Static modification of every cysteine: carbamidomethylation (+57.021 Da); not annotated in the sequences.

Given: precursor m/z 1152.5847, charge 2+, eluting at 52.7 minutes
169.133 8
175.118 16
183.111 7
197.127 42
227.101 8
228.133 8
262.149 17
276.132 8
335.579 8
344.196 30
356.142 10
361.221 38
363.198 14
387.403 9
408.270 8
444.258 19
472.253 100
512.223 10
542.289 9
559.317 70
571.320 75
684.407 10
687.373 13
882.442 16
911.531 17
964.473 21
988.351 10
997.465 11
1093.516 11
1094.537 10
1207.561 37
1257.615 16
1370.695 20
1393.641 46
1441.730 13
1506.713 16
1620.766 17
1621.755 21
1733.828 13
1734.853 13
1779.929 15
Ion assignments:
  175.118 y(1) +R
  262.149 y(2) +S
  363.198 y(3) +T
  559.317 y(5) +PV
  687.373 y(6) +Q
  964.473 y(8) +NY
  1093.516 y(9) +E
  1207.561 y(10) +N
  1393.641 y(11) +W
  1506.713 y(12) +L
  1620.766 y(13) +N
  197.127 b(2) +[Delta:H(2)C(2)]-IG
  344.196 b(3) +F
  472.253 b(4) +Q
  571.320 b(5) +V
  684.407 b(6) +L
  911.531 b(8) +NL
  444.258 y(4)-H2O
  542.289 y(5)-NH3
  169.133 a(2)
  228.133 internal-QV
  276.132 internal-FQ
Possible sequences:
1. [Delta:H(2)C(2)]-IGFQVLNLWNENYQPVTSR | high, 90%
Calculated mass: 2303.1699 Da
Precursor mass error: -6.5 ppm
Share of listed intensity explained: 70%
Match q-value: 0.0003

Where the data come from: In terms of species, the sample is from Flavobacterium johnsoniae UW101. Conditions of this sample: strain: UW101; material: soluble fraction; extract: SDS-PAGE gel bands, trypsin digest. The proteins underwent trypsin digestion. Spectrometer: Orbitrap Fusion Lumos.